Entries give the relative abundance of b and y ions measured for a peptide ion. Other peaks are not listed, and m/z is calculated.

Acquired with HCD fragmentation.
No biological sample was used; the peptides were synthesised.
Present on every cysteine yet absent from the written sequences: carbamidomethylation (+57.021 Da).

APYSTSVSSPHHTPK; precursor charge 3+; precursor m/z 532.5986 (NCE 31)
147.1128 = 13 [y1]
169.0972 = 51 [b2]
244.1656 = 32 [y2]
310.1692 = 3 [y5(2+)]
332.1605 = 8 [b3]
345.2133 = 14 [y3]
358.6956 = 17 [y6(2+)]
402.2116 = 5 [y7(2+)]
419.1925 = 6 [b4]
445.7276 = 12 [y8(2+)]
482.2722 = 8 [y4]
495.2618 = 10 [y9(2+)]
520.2402 = 6 [b5]
538.7778 = 27 [y10(2+)]
589.3016 = 34 [y11(2+)]
607.2722 = 5 [b6]
619.3311 = 7 [y5]
632.8177 = 100 [y12(2+)]
706.3406 = 12 [b7]
714.3493 = 93 [y13(2+)]
716.3839 = 25 [y6]
762.8757 = 14 [y14(2+)]
803.4158 = 11 [y7]
890.4479 = 27 [y8]
989.5163 = 5 [y9]
1076.5483 = 6 [y10]

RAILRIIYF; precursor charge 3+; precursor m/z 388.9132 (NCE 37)
166.0863 = 39 [y1]
228.1455 = 3 [b2]
305.7110 = 100 [b5(2+)]
341.2296 = 5 [b3]
362.2531 = 17 [b6(2+)]
418.7951 = 11 [b7(2+)]
454.3136 = 12 [b4]
723.4988 = 2 [b6]
836.5829 = 4 [b7]

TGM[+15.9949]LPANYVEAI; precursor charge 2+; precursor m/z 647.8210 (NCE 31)
132.1019 = 100 [y1]
159.0764 = 13 [b2]
203.1390 = 61 [y2]
306.1118 = 53 [b3]
419.1959 = 26 [b4]
701.3287 = 44 [b7]
864.3920 = 77 [b8]
876.4462 = 14 [y8]
963.4604 = 14 [b9]
1092.5031 = 19 [b10]

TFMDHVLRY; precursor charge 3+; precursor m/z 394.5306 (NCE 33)
182.0812 = 7 [y1]
249.1234 = 6 [b2]
338.1823 = 18 [y2]
344.2005 = 81 [y5(2+)]
401.7140 = 34 [y6(2+)]
451.2664 = 75 [y3]
467.2342 = 38 [y7(2+)]
540.7684 = 16 [y8(2+)]
550.3348 = 100 [y4]
687.3937 = 63 [y5]
802.4206 = 63 [y6]
933.4611 = 10 [y7]

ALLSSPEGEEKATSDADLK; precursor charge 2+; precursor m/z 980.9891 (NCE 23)
147.1128 = 8 [y1]
185.1284 = 10 [b2]
260.1969 = 100 [y2]
298.2125 = 11 [b3]
446.2609 = 47 [y4]
648.3199 = 10 [y6]
698.3719 = 12 [b7]
745.3545 = 62 [y14(2+)]
788.8705 = 37 [y15(2+)]
820.4047 = 10 [y8]
832.3865 = 39 [y16(2+)]
851.3943 = 13 [b17(2+)]
888.9285 = 56 [y17(2+)]
907.9363 = 11 [b18(2+)]
1263.6063 = 16 [y12]
1489.7017 = 40 [y14]
1515.7173 = 28 [b15]

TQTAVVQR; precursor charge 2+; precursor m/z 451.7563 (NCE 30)
175.1190 = 31 [y1]
230.1135 = 36 [b2]
303.1775 = 9 [y2]
331.1612 = 2 [b3]
402.1983 = 2 [b4]
402.2459 = 21 [y3]
501.3144 = 20 [y4]
572.3515 = 34 [y5]
673.3992 = 100 [y6]

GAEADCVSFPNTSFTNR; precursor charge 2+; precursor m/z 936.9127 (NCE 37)
129.0659 = 15 [b2]
175.1190 = 12 [y1]
258.1085 = 17 [b3]
289.1619 = 4 [y2]
390.2096 = 8 [y3]
444.1725 = 6 [b5]
624.3100 = 7 [y5]
725.3577 = 6 [y6]
936.4534 = 100 [y8]
1083.5217 = 20 [y9]
1170.5538 = 66 [y10]
1269.6222 = 10 [y11]
1429.6528 = 12 [y12]

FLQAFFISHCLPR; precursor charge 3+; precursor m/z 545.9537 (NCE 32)
175.1190 = 9 [y1]
261.1598 = 38 [b2]
272.1717 = 29 [y2]
341.6763 = 14 [y5(2+)]
385.1923 = 18 [y6(2+)]
385.2558 = 11 [y3]
389.2183 = 9 [b3]
441.7343 = 21 [y7(2+)]
460.2554 = 4 [b4]
515.2686 = 33 [y8(2+)]
545.2864 = 31 [y4]
546.2873 = 68 [b9(2+)]
588.8028 = 32 [y9(2+)]
607.3239 = 3 [b5]
624.3214 = 59 [y10(2+)]
682.3453 = 35 [y5]
688.3506 = 38 [y11(2+)]
744.8926 = 11 [y12(2+)]
769.3774 = 100 [y6]
882.4614 = 42 [y7]
1029.5299 = 29 [y8]
1176.5983 = 15 [y9]
1247.6354 = 7 [y10]

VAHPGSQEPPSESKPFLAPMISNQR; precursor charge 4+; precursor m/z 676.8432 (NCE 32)
171.1128 = 1 [b2]
175.1190 = 6 [y1]
303.1775 = 3 [y2]
308.1717 = 40 [b3]
309.1719 = 7 [y5(2+)]
339.1719 = 5 [b7(2+)]
374.6922 = 1 [y6(2+)]
403.6932 = 8 [b8(2+)]
405.2245 = 2 [b4]
417.2205 = 10 [y3]
423.2185 = 91 [y7(2+)]
452.2196 = 9 [b9(2+)]
458.7371 = 6 [y8(2+)]
462.2459 = 5 [b5]
500.7460 = 1 [b10(2+)]
504.2525 = 71 [y4]
549.2780 = 8 [b6]
601.3137 = 2 [y16(3+)]
608.7833 = 1 [b12(2+)]
617.3365 = 79 [y5]
633.6646 = 20 [y17(3+)]
637.3397 = 1 [y11(2+)]
652.2993 = 1 [b13(2+)]
677.3365 = 41 [b7]
701.3872 = 2 [y12(2+)]
716.3468 = 1 [b14(2+)]
744.9032 = 2 [y13(2+)]
748.3757 = 42 [y20(3+)]
748.3770 = 42 [y6]
763.3842 = 1 [b22(3+)]
801.3985 = 1 [b23(3+)]
806.3792 = 98 [b8]
838.4073 = 4 [b16(2+)]
845.4200 = 100 [y23(3+)]
845.4298 = 100 [y7]
852.9406 = 6 [y15(2+)]
894.9494 = 3 [b17(2+)]
901.4669 = 23 [y16(2+)]
903.4319 = 4 [b9]
916.4669 = 21 [y8]
930.4680 = 12 [b18(2+)]
949.9933 = 30 [y17(2+)]
1029.5510 = 4 [y9]
1044.5145 = 3 [b20(2+)]
1087.5167 = 3 [b11]
1176.6194 = 2 [y10]
1216.5593 = 7 [b12]
1273.6721 = 30 [y11]
1303.5913 = 6 [b13]
1431.6863 = 2 [b14]

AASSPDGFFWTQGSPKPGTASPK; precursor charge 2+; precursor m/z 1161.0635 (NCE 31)
143.0815 = 9 [b2]
147.1128 = 6 [y1]
230.1135 = 8 [b3]
244.1656 = 36 [y2]
317.1456 = 5 [b4]
331.1976 = 21 [y3]
402.2347 = 5 [y4]
414.1983 = 8 [b5]
503.2824 = 5 [y5]
529.2253 = 4 [b6]
586.2467 = 4 [b7]
657.3566 = 100 [y7]
733.3151 = 8 [b8]
794.9095 = 7 [y15(2+)]
868.4437 = 3 [y16(2+)]
880.3835 = 8 [b9]
881.4152 = 4 [b17(2+)]
882.5043 = 53 [y9]
896.9545 = 19 [y17(2+)]
969.5364 = 16 [y10]
1002.9943 = 36 [y19(2+)]
1026.5579 = 51 [y11]
1046.5104 = 10 [y20(2+)]
1066.4629 = 10 [b10]
1090.0264 = 9 [y21(2+)]
1154.6165 = 18 [y12]
1167.5105 = 3 [b11]
1255.6641 = 52 [y13]
1295.5691 = 5 [b12]
1439.6227 = 3 [b14]
1441.7434 = 42 [y14]
1588.8118 = 22 [y15]
1792.9017 = 9 [y17]

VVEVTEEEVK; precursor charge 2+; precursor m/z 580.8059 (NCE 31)
147.1128 = 11 [y1]
199.1441 = 67 [b2]
246.1812 = 8 [y2]
328.1867 = 25 [b3]
367.6820 = 4 [y6(2+)]
375.2238 = 5 [y3]
504.2664 = 13 [y4]
531.2717 = 4 [y9(2+)]
633.3090 = 10 [y5]
657.3454 = 2 [b6]
734.3567 = 47 [y6]
786.3880 = 5 [b7]
833.4251 = 40 [y7]
962.4677 = 100 [y8]
1061.5361 = 14 [y9]